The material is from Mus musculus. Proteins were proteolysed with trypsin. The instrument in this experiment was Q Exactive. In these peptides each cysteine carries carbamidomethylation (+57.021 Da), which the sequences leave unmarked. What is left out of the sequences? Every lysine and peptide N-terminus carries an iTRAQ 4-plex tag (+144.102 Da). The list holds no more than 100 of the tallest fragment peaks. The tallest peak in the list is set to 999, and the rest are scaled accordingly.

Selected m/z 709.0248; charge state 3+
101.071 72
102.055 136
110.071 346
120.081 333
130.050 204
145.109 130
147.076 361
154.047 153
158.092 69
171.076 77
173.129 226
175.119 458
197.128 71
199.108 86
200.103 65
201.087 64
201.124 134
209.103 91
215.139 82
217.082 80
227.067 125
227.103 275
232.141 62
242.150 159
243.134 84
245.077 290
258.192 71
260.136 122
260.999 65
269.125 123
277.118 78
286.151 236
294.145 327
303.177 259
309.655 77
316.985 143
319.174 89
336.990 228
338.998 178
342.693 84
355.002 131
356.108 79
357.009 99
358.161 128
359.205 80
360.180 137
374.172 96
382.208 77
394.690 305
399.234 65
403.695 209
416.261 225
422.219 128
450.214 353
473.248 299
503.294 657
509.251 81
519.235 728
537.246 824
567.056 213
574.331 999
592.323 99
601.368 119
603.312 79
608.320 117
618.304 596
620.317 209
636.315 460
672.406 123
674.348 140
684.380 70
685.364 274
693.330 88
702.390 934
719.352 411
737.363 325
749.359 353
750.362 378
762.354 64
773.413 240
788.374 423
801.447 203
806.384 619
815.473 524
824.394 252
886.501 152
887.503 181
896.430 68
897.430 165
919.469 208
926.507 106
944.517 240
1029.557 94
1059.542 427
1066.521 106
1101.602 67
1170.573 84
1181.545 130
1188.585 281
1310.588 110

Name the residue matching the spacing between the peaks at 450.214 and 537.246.
The residue mass of serine (S) is 87.032, which matches the gap of 87.032.

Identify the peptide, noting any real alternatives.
{"SSMSVTSLEDELQASIQR": "almost certain"}

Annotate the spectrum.
175.119: y1
303.177: y2
416.261: y3
503.294: y4
574.331: y5
702.390: y6
815.473: y7
944.517: y8
1059.542: y9
1188.585: y10
232.141: b1
319.174: b2
450.214: b3
537.246: b4
636.315: b5
737.363: b6
824.394: b7
1066.521: b9
1181.545: b10
1310.588: b11
158.092: y1-NH3
286.151: y2-NH3
399.234: y3-NH3
684.380: y6-H2O
685.364: y6-NH3
342.693: y6-H2O++
926.507: y8-H2O
1170.573: y10-H2O
519.235: b4-H2O
618.304: b5-H2O
719.352: b6-H2O
806.384: b7-H2O
919.469: b8-H2O
422.219: a3
509.251: a4
608.320: a5
173.129: internal VT-CO
200.103: internal QA
201.124: internal VT
215.139: internal LE-CO
217.082: internal ED-CO
227.067: internal ED-H2O
242.150: internal LQ
243.134: internal LE
245.077: internal ED
358.161: internal LED
101.071: imm. Q
102.055: imm. E
145.109: intact tag

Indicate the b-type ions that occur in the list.
b1, b2, b3, b4, b5, b6, b7, b9, b10 and b11.

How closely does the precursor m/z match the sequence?
We calculate m/z 709.0236, so the error is +1.7 ppm.

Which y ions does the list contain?
y1, y2, y3, y4, y5, y6, y7, y8, y9 and y10.